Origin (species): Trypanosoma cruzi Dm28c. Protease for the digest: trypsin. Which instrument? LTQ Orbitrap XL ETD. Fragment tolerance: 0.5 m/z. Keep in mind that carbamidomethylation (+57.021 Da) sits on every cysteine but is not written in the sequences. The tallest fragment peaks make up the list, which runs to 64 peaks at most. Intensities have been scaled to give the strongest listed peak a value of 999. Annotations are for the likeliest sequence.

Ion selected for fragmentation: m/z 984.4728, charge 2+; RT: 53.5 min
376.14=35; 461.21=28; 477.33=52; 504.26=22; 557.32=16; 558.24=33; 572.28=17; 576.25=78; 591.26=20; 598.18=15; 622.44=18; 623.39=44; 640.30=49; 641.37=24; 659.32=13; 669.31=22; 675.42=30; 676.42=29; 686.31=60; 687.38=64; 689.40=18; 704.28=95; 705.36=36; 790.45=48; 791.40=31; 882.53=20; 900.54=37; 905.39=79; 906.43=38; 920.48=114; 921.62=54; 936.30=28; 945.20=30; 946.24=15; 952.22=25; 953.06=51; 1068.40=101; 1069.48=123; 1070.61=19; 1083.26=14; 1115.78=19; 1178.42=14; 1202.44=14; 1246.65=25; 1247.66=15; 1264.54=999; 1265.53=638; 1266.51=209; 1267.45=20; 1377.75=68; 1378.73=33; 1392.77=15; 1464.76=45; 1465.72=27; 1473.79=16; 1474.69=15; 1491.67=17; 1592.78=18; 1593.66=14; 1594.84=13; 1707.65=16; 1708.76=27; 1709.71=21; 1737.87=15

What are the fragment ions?
- 1264.54: y12
- 1265.53: y12+i
- 1068.40: y10
- 704.28: b6
- 905.39: y9
- 576.25: y6
- 1377.75: y13
- 687.38: b6-NH3
- 686.31: b6-H2O
- 477.33: y5
- 790.45: y8
- 1464.76: y14
- 906.43: y9+i
- 900.54: b8
- 705.36: b6+i
- 1378.73: y13+i
- 558.24: y6-H2O
- 791.40: y8+i
- 675.42: y7
- 1708.76: a16
- 1465.72: y14+i
- 1246.65: y12-H2O
- 504.26: b4
- 591.26: b5
- 1491.67: b13

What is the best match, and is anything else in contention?
* LM[+15.9949]DQSLPVYDDVVTGSGR	99%

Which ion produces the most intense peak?
m/z 1264.54: y12, the last 12 residues (PVYDDVVTGSGR), charge 1+.

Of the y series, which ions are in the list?
y5, y6, y7, y8, y9, y10, y12, y13 and y14.

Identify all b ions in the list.
b4, b5, b6, b8 and b13.